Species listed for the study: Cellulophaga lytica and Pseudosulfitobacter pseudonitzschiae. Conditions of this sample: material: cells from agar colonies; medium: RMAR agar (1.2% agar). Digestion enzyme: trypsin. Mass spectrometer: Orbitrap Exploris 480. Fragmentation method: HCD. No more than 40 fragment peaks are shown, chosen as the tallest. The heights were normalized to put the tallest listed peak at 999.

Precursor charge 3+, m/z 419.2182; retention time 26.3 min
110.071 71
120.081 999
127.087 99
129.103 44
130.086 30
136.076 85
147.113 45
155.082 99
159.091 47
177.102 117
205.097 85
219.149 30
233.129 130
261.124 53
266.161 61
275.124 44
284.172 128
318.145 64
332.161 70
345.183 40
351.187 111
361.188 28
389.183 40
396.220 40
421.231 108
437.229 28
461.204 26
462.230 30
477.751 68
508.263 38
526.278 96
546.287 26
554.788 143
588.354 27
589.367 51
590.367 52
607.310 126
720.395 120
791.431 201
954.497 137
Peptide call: FGPYALWHHK
Certainty: very high
Calculated mass: 1254.6298 Da | Precursor error: +2.4 ppm | Cleavages seen: 9 of 9 | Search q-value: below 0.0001 | From protein: Cell division inhibitor (Celly_3172, F0REH4) | Protein's organism: Cellulophaga lytica | Order not shown by the fragments: none
Assignments:
* 110.071 = Imm-H
* 120.081 = Imm-F
* 127.087 = internal GP-CO
* 129.103 = y1-H2O
* 130.086 = y1-NH3
* 136.076 = Imm-Y
* 147.113 = y1
* 155.082 = internal GP
* 159.091 = Imm-W
* 177.102 = a2
* 205.097 = b2
* 233.129 = internal PY-CO
* 261.124 = internal PY
* 266.161 = y2-H2O
* 275.124 = internal HH
* 284.172 = y2
* 318.145 = internal GPY
* 332.161 = internal PYA
* 351.187 = y8+++
* 389.183 = internal GPYA
* 396.220 = y6++
* 421.231 = y3
* 437.229 = internal LWH
* 461.204 = internal WHH
* 477.751 = y7++
* 508.263 = internal ALWH
* 526.278 = y8++
* 554.788 = y9++
* 607.310 = y4
* 720.395 = y5
* 791.431 = y6
* 954.497 = y7